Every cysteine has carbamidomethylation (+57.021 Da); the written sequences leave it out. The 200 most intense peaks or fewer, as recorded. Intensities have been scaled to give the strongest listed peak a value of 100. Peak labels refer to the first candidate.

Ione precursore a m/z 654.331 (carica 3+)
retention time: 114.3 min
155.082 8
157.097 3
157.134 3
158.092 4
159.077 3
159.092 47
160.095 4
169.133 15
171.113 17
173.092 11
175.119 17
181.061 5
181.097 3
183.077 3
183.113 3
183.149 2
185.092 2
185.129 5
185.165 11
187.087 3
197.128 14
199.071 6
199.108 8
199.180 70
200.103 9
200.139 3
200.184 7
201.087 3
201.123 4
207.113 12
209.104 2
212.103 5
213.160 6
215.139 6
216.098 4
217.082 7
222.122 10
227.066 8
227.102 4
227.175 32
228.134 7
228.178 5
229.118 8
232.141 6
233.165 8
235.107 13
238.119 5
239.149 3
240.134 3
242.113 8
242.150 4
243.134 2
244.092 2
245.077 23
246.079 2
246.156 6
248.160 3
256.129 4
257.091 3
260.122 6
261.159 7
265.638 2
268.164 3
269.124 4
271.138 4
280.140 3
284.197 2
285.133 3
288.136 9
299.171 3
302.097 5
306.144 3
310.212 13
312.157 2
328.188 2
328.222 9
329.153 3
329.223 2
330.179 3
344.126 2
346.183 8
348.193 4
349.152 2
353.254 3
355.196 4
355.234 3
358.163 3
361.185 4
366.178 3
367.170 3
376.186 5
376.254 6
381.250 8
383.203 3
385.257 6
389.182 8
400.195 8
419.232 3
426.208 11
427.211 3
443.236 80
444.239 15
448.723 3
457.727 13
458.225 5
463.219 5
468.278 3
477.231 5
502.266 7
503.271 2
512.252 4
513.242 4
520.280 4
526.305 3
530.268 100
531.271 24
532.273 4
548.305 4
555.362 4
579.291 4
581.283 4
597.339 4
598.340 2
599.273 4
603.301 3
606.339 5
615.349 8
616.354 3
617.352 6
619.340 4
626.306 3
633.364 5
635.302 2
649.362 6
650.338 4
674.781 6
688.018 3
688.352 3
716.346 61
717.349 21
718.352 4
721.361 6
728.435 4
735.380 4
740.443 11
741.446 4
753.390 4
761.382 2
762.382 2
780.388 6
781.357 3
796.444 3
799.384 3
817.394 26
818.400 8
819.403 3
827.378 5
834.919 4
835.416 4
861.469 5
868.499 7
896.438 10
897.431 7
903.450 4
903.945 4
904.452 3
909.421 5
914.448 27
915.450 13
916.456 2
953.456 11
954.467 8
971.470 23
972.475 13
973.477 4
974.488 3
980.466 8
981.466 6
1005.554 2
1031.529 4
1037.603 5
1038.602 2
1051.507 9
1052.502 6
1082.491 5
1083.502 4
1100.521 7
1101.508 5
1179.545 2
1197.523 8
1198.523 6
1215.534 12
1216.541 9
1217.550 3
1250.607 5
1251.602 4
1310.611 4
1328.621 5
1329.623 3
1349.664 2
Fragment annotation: y1 at 175.119, y2 at 232.141, y3 at 346.183, y4 at 443.236, y4++ at 222.122, y5 at 530.268, y5++ at 265.638, y6 at 716.346, y7 at 817.394, y8 at 914.448, y8++ at 457.727, y9 at 971.470, y10 at 1100.521, y11 at 1215.534, y12 at 1328.621, b2 at 227.175, b3 at 328.222, b6 at 633.364, b8 at 861.469, y1-NH3 at 158.092, y3-NH3 at 329.153, y4-NH3 at 426.208, y5-H2O at 512.252, y5-NH3 at 513.242, y7-H2O at 799.384, y7-H2O++ at 400.195, y8-H2O at 896.438, y8-H2O++ at 448.723, y9-H2O at 953.456, y9-H2O++ at 477.231, y10-H2O at 1082.491, y11-H2O at 1197.523, y11-H2O++ at 599.273, y12-H2O at 1310.611, b3-H2O at 310.212, b4-H2O at 381.250, b5-H2O at 468.278, b6-H2O at 615.349, b7-H2O at 728.435, a2 at 199.180, internal GP at 155.082, internal SP-CO at 157.097, internal AS at 159.077, internal PT-CO at 171.113, internal TA at 173.092, internal PT-H2O at 181.097, internal SP at 185.092, internal LT-H2O at 197.128, internal PT at 199.108, internal LD-CO at 201.123, internal SF-CO at 207.113, internal PN at 212.103, internal LT at 215.139, internal DE-CO at 217.082, internal DE-H2O at 227.066, internal LD at 229.118, internal FL-CO at 233.165, internal SF at 235.107, internal GPT-H2O at 238.119, internal TAS-H2O at 242.113, internal DE at 245.077, internal GPT at 256.129, internal TAS at 260.122, internal FL at 261.159, internal PNG at 269.124, internal TW at 288.136, internal DEG at 302.097, internal ASF at 306.144, internal SFL-H2O at 330.179, internal SFL at 348.193, internal LDE at 358.163, internal FLD at 376.186, internal ASFL at 419.232, internal SFLD at 463.219, W immonium at 159.092, W immonium M+1 at 160.095, a2 M+1 at 200.184, b2 M+1 at 228.178, internal DE M+1 at 246.079, b3 M+1 at 329.223, y4-NH3 M+1 at 427.211, y4 M+1 at 444.239, y8++ M+1 at 458.225, y5 M+1 at 531.271, y5 M+2 at 532.273, b6-H2O M+1 at 616.354, y6 M+1 at 717.349, y6 M+2 at 718.352, y7 M+1 at 818.400, y7 M+2 at 819.403, y8 M+1 at 915.450, y8 M+2 at 916.456, y9-H2O M+1 at 954.467, y9 M+1 at 972.475, y9 M+2 at 973.477, y9 M+3 at 974.488, y10-H2O M+1 at 1083.502, y11-H2O M+1 at 1198.523, y11 M+1 at 1216.541, y11 M+2 at 1217.550, y12 M+1 at 1329.623
ID: LLTASFLDEGPTWSPNGR (0.99)
Mods: none | Chemical formula: C88H133N23O28 | Explained intensity: 73% | Backbone bonds with an ion: 14 of 17 | From protein: Tol-Pal system protein TolB (tolB, Q5LNU4) | Organism: Ruegeria pomeroyi | Precursor neutral mass: 1959.971 Da | Order not shown by the fragments: A4-F6
Likely also present: LLQKPELTNLLVAQAAEMTGDTKK/4 at m/z 653.86, with b3 at 355.234, y3 at 376.254, y5 at 548.305, y7 at 780.388, y9 at 980.466, b9 at 1037.603, y10 at 1051.507, y12 at 1250.607, y13 at 1349.664

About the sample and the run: Species listed for the study: Alteromonas macleodii and Ruegeria pomeroyi DSS-3. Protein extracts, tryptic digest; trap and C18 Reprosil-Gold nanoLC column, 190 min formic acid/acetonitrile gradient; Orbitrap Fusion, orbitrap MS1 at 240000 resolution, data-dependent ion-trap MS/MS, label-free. Sample conditions: strain: DSS-3; material: cells; medium: acetate. The peptides come from proteins digested with trypsin. Mass spectrometer: Orbitrap Fusion.